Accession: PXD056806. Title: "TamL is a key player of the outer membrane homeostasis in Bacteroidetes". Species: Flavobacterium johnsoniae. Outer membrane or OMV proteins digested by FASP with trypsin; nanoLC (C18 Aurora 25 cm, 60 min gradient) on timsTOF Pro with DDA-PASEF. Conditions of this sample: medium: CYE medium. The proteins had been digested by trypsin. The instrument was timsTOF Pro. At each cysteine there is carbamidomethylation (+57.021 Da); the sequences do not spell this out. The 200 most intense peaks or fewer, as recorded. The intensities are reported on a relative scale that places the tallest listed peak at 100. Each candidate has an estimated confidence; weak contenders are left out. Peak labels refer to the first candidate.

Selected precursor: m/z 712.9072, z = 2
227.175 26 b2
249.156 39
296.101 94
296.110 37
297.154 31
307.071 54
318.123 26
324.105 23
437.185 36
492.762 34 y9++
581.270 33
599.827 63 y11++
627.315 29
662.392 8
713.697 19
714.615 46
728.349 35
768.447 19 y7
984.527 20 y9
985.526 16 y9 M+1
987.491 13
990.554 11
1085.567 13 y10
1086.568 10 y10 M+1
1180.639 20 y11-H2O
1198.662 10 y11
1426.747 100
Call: LILTTDHGTINVK
Match probability: 0.90
Modifications: none; Molecular formula: C63H109N17O20; Calculated mass: 1423.8035 Da; Mass error: -2.5 ppm; Explained intensity: 27%; Bonds covered: 4 of 12; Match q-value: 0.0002; Residues the ladder does not order: T5-D6, H7-K13